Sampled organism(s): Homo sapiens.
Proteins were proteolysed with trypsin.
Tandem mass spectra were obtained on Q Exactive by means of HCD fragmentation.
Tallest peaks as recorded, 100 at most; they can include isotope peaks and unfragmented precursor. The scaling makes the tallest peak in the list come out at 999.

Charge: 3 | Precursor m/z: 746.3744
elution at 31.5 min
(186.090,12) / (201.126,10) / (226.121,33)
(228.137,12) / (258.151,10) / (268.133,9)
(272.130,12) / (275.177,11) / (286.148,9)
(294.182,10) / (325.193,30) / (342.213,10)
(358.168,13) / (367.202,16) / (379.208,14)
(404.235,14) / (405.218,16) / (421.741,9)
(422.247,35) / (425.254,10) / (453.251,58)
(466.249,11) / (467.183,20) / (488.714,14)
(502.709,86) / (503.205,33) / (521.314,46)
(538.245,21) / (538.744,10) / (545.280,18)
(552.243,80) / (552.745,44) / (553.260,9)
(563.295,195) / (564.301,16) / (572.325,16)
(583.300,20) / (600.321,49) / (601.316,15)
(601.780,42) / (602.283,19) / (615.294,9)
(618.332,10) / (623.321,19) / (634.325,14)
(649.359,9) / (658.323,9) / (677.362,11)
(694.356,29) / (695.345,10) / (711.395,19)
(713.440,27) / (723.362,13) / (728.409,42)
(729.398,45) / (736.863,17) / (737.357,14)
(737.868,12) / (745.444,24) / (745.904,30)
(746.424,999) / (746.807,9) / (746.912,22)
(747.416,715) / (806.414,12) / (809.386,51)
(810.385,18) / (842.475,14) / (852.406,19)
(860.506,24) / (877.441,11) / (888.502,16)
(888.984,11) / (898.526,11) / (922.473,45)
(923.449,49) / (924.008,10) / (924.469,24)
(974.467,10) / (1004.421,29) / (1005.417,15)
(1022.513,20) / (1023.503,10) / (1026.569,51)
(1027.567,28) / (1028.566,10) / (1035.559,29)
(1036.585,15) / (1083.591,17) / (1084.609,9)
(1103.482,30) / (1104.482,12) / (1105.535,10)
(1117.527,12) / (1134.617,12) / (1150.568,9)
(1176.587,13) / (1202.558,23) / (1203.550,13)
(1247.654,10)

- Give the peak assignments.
  367.202: y3 +YGK
623.321: y6 +GAQ
694.356: y7 +A
809.386: y8 +D
922.473: y9 +L
1035.559: y10 +I
502.709: b9++
1103.482: b10 +V
552.243: b10++
1202.558: b11 +V
601.780: b11++
658.323: b12++ +I
228.137: GAV internal
552.745: b10++ isotope
602.283: b11++ isotope
810.385: y8 isotope
1104.482: b10 isotope

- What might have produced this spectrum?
  DGHHHYEGAVVILDAGAQYGK
Confidence: 0.99

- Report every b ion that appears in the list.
  b9, b10, b11 and b12.